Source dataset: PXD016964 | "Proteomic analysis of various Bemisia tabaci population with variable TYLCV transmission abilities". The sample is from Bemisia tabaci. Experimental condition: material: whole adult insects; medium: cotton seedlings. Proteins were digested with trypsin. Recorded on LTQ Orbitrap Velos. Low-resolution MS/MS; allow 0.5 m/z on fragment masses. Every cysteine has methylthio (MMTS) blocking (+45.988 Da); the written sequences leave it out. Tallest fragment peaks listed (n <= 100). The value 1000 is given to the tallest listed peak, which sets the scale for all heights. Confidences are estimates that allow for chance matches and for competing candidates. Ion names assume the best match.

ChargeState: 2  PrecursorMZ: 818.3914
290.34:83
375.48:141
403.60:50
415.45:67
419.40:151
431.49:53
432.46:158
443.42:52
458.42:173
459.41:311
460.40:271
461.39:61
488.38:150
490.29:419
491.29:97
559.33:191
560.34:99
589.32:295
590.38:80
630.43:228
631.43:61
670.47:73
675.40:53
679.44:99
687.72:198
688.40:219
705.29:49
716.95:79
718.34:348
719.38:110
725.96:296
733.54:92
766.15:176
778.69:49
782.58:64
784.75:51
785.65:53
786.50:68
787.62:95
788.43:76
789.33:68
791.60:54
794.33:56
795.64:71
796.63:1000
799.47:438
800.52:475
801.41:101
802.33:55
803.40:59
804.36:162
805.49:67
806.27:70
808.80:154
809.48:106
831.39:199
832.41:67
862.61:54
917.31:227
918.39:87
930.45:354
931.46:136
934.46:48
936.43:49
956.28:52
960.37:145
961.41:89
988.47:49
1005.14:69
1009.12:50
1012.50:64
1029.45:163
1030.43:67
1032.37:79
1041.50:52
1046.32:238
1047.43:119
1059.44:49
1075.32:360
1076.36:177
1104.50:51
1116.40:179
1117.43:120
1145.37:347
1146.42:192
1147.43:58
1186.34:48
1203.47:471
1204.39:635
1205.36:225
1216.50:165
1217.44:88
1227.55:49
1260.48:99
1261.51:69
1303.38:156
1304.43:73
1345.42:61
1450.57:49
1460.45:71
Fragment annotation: y_4 490.29 | y_5 +V 589.32 | y_6 +E 718.34 | y_7 +L 831.39 | y_8 +E 960.37 | y_9 +D 1075.32 | y_10 +E 1204.39 | y_11 +V 1303.38 | y_12 +F 1450.57 | y_12^2 725.96 | b_6 675.40 | b_7 +E 804.36 | b_8 +L 917.31 | b_9 +E 1046.32 | b_10 +V 1145.37 | b_11 +A 1216.50 | b_12 +E 1345.42 | b_13 +D 1460.45 | y_10-H2O 1186.34 | precursor-H2O^2 808.80 | y_4 M+1 491.29 | y_5 M+1 590.38 | y_6 M+1 719.38 | b_7 M+1 805.49 | y_7 M+1 832.41 | b_8 M+1 918.39 | y_8 M+1 961.41 | b_9 M+1 1047.43 | y_9 M+1 1076.36 | b_10 M+1 1146.42 | y_10 M+1 1205.36 | b_11 M+1 1217.44 | y_11 M+1 1304.43
Candidate sequences:
#1 LAFVEDELEVAEDR as its M+1 isotope (highly likely, 90%)
Chemical formula: C71H111N17O27 | Calculated monoisotopic mass: 1633.7835 Da | Bond coverage: 12 of 13 | Precursor neutral mass: 1634.768 Da (M+1 peak)